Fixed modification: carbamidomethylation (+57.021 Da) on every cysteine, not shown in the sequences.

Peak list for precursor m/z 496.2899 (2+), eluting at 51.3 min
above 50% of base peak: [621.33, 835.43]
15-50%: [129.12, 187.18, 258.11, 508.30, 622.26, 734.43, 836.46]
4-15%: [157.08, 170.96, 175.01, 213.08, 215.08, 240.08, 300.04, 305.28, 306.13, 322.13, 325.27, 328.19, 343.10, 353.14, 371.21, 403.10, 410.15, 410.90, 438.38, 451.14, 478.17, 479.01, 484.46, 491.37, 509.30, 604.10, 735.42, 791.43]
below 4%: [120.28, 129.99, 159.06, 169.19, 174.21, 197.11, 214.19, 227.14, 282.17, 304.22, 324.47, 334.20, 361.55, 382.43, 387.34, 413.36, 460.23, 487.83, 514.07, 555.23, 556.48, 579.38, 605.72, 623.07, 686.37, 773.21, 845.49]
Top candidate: GVTILWFR
Chance of being right: 99%
Mods: none
Precursor error: +0.2 ppm
Share of listed intensity explained: 64%
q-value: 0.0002
Matched peaks: a2 129.12 | b2 157.08 | imm. W 159.06 | y1 175.01 | b3-H2O 240.08 | b3 258.11 | y2-H2O 304.22 | y2 322.13 | b4-H2O 353.14 | b4 371.21 | y3 508.30 | y3 iso1 509.30 | y4 621.33 | y4 iso1 622.26 | y5 734.43 | y5 iso1 735.42 | y6 835.43 | y6 iso1 836.46

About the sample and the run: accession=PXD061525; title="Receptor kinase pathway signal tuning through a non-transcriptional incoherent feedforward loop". Species: Arabidopsis thaliana. Sample conditions: treatment: CLE45 peptide; material: roots; dose: 20 nM; time: 3 h treatment; extract: anti-GFP immunoprecipitate, gel lane 15-250 kDa. Digested with trypsin. Instrument: Orbitrap Fusion. Low-resolution MS/MS; allow 0.5 m/z on fragment masses.